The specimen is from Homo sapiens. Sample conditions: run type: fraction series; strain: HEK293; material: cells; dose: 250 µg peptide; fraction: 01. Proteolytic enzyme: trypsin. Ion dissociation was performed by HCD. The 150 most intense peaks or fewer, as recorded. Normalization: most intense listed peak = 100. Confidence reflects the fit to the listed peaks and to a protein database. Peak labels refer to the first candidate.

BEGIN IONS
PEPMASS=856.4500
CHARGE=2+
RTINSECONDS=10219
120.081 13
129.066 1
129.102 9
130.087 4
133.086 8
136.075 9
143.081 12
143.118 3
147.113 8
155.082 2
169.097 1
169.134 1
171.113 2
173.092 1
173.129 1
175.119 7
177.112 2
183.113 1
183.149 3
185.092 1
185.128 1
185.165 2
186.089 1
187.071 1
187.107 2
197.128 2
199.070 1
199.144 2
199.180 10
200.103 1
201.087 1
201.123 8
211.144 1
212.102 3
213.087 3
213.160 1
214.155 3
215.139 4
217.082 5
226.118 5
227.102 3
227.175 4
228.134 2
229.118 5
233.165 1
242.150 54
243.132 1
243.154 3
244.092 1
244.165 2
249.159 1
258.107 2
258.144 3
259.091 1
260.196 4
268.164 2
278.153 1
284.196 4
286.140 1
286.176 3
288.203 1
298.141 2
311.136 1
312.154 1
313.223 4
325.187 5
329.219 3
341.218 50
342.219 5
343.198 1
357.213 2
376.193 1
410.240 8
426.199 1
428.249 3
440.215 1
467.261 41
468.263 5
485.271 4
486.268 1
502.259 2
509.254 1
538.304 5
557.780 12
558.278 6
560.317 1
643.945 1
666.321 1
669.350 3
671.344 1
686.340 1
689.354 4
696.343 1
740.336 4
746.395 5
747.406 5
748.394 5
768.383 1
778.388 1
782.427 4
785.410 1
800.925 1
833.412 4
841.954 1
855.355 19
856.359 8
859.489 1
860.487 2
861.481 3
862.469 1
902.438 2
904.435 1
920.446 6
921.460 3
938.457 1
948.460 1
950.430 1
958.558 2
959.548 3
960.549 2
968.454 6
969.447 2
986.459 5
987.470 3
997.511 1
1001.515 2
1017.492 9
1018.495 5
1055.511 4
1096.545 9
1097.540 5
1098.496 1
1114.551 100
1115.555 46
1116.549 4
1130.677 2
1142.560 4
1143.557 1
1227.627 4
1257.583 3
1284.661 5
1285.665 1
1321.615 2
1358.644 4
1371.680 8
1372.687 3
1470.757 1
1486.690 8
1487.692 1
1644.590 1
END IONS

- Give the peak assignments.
  y10 at 1114.551, b2 at 242.150, b3 at 341.218, y10 M+1 at 1115.555, b5-H2O at 467.261, b1 at 143.081, y10(2+) at 557.780, y1-H2O at 129.102, y10-H2O at 1096.545, y9 at 1017.492, y13 at 1371.680, b4-H2O at 410.240, DL-CO internal at 201.123, y1 at 147.113, y8 at 920.446, y10(2+) M+1 at 558.278, y9 M+1 at 1018.495, b3 M+1 at 342.219, b5-H2O M+1 at 468.263, y10-H2O M+1 at 1097.540, y12 at 1284.661, DL internal at 229.118, b5 at 485.271, y5 at 689.354, y1-NH3 at 130.087, y2 at 260.196, y7 at 833.412, a3 at 313.223, y11 at 1227.627, y10 M+2 at 1116.549, b4 at 428.249, VVS internal at 286.176, LP-CO internal at 183.149, b2 M+1 at 243.154, b9-H2O at 861.481, GL-CO internal at 143.118, SGL internal at 258.144, a2 at 214.155, y13 M+1 at 1372.687, y3-H2O at 357.213, VS internal at 187.107, GLP internal at 268.164, GL internal at 171.113, y8-H2O at 902.438, VV internal at 199.144, LP internal at 211.144, VVSG internal at 343.198, QD internal at 244.092, y9(2+) at 509.254, y12 M+1 at 1285.665, y14 at 1470.757, y5-H2O at 671.344, PS internal at 185.092, PPSGS internal at 426.199, VS-H2O internal at 169.097, y15(2+) at 785.410

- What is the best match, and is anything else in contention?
  (+43.01)-VVVSGLPPSGSWQDLK
Reliability: firm

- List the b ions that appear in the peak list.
  b1, b2, b3, b4 and b5.